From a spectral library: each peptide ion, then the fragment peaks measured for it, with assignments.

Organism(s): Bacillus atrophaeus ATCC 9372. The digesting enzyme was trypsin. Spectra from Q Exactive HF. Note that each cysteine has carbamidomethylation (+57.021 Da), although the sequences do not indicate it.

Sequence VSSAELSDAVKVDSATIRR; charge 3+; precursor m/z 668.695
- 147.112  0.112
- 156.089  0.092
- 159.077  0.156 internal SA
- 159.113  0.324 a2+
- 169.097  0.109 b2-H2O+
- 173.128  0.114
- 175.119  0.229 y1+
- 178.052  0.574
- 187.107  0.232 b2+
- 199.179  0.109
- 201.087  0.087 internal AE
- 210.025  0.197
- 215.138  0.108 internal TI
- 225.042  0.102
- 230.081  0.133
- 237.123  0.084
- 244.090  0.096
- 245.094  0.320
- 256.128  0.259 b3-H2O+
- 270.107  0.130 internal SAE-H2O
- 288.119  0.176 internal SAE
- 352.210  0.126 y6++
- 355.069  0.183
- 356.070  0.209
- 359.028  0.652
- 361.025  0.250
- 369.174  0.095
- 375.150  0.082 internal SSAE
- 429.083  0.117
- 430.086  0.188
- 433.239  0.267
- 523.293  0.094
- 555.285  0.385
- 577.976  0.130
- 600.651  0.157
- 606.995  0.117
- 608.362  0.531 y11++
- 635.671  0.098 y18+++
- 637.302  0.129
- 665.872  0.306 y12++
- 703.415  0.305 y6+
- 709.391  1.000 y13++
- 758.414  0.095
- 765.935  0.729 y14++
- 821.956  0.137
- 822.935  0.104
- 830.453  0.771 y15++
- 864.464  0.258
- 865.470  0.477
- 866.471  0.658
- 893.459  0.135
- 894.437  0.117
- 900.473  0.182 y8-NH3+
- 902.460  0.150
- 909.484  0.957 y17++
- 944.003  0.106 y18-H2O++
- 944.489  0.179 y18-NH3++
- 953.002  0.744 y18++
- 1045.565  0.167
- 1055.343  0.097
Confidence: 99%

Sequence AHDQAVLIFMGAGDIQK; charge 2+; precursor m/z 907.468
- 129.102  0.182 y1-H2O+
- 147.112  0.146 y1+
- 176.797  0.089
- 181.107  0.183 a2+
- 192.077  0.189
- 209.103  1.000 b2+
- 243.104  0.109
- 257.161  0.141 y2-H2O+
- 258.144  0.147 y2-NH3+
- 306.119  0.214 b3-H2O+
- 324.128  0.364 b3+
- 381.240  0.093
- 388.254  0.144 y3+
- 399.224  0.124
- 452.188  0.295 b4+
- 475.228  0.096 y9-NH3++
- 523.221  0.671 b5+
- 542.261  0.104
- 571.280  0.496
- 622.288  0.608 b6+
- 631.335  0.126 y6+
- 688.357  0.425 y7+
- 692.292  0.134
- 707.373  0.096
- 708.124  0.101
- 728.337  0.111
- 735.374  0.631 b7+
- 777.401  0.104
- 814.760  0.113
- 819.397  0.379 y8+
- 820.382  0.106
- 848.456  0.362 b8+
- 923.523  0.228
- 966.475  0.764 y9+
- 987.523  0.188
- 1079.538  0.410 y10+
- 1086.614  0.124
- 1192.644  0.603 y11+
- 1243.624  0.430
- 1291.684  0.382 y12+
- 1362.735  0.181 y13+
- 1458.773  0.114
- 1474.769  0.102
- 1490.790  0.127 y14+
- 1605.785  0.318
Confidence: 99%

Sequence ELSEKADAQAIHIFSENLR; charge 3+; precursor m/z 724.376
- 175.119  0.134 y1+
- 185.165  0.176
- 187.144  0.124
- 197.128  0.104
- 200.103  0.093 internal AQ
- 201.122  0.095 internal LS
- 213.160  0.102
- 215.138  0.505 a2+
- 218.151  0.080
- 225.122  0.111 b2-H2O+
- 240.132  0.091
- 242.150  0.087
- 243.132  0.129 b2+
- 251.150  0.113 internal IH
- 274.104  0.092
- 312.157  0.091 b3-H2O+
- 313.188  0.094 internal QAI
- 341.219  0.126
- 430.229  0.307
- 508.269  0.467 y8++
- 593.304  0.132
- 597.315  0.101
- 618.315  0.172 y5+
- 633.322  0.084
- 638.320  0.126 b12-H2O++
- 640.327  0.083 b6-H2O+
- 643.664  0.190 y17+++
- 647.322  0.218 b12++
- 676.315  0.107
- 699.880  0.135 y12++
- 707.353  0.170
- 716.365  0.112
- 718.368  0.281 prec-H2O+++
- 757.387  0.182 y13++
- 758.369  0.101
- 761.374  0.089
- 762.371  0.119
- 765.388  1.000 y6+
- 792.908  0.264 y14++
- 800.435  0.127
- 801.419  0.206
- 856.949  0.148 y15++
- 861.422  0.093
- 878.467  0.762 y7+
- 880.454  0.103
- 905.428  0.129
- 913.460  0.153
- 921.480  0.121 y16++
- 931.452  0.081
- 964.990  0.252 y17++
- 1015.532  0.601 y8+
- 1025.503  0.094 b10-H2O+
- 1026.528  0.327
- 1041.513  0.148
- 1043.497  0.141 b10+
- 1044.480  0.083
- 1128.605  0.109 y9+
- 1129.593  0.081
- 1138.578  0.093 b11-H2O+
- 1156.574  0.205 b11+
- 1180.565  0.105
- 1186.589  0.093
- 1187.594  0.099
- 1199.622  0.124
Confidence: 99%

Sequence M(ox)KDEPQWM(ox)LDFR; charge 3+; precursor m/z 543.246
- 120.081  0.603 imm(F)
- 129.066  0.233
- 129.102  1.000
- 130.065  0.192
- 130.086  0.263
- 136.076  0.812
- 145.097  0.402
- 147.113  0.474
- 159.078  0.124
- 159.092  0.413 imm(W)
- 173.128  0.448
- 175.119  0.323 y1+
- 185.163  0.108
- 187.108  0.118
- 187.143  0.163
- 188.006  0.112
- 197.129  0.162
- 201.123  0.189
- 221.093  0.112
- 226.155  0.226
- 236.716  0.109
- 240.098  0.176
- 244.165  0.520
- 251.471  0.105
- 254.161  0.144
- 275.206  0.204
- 303.423  0.210
- 322.186  0.764 y2+
- 380.394  0.123
- 437.217  0.143 y3+
- 438.320  0.105
- 465.680  0.197
- 497.280  0.374
- 501.240  0.152
- 508.231  0.163
- 520.316  0.137
- 550.300  0.245 y4+
- 608.310  0.153
- 633.331  0.230
- 646.276  0.123
- 662.806  0.140
- 663.303  0.191
- 697.344  0.331 y5+
- 712.377  0.247
- 728.333  0.200
- 728.819  0.137
- 735.810  0.160
- 745.320  0.160 b6+
- 773.534  0.134
- 819.404  0.167
- 840.471  0.260
- 841.455  0.151
- 883.410  0.211 y6+
- 1123.584  0.128
Confidence: 99%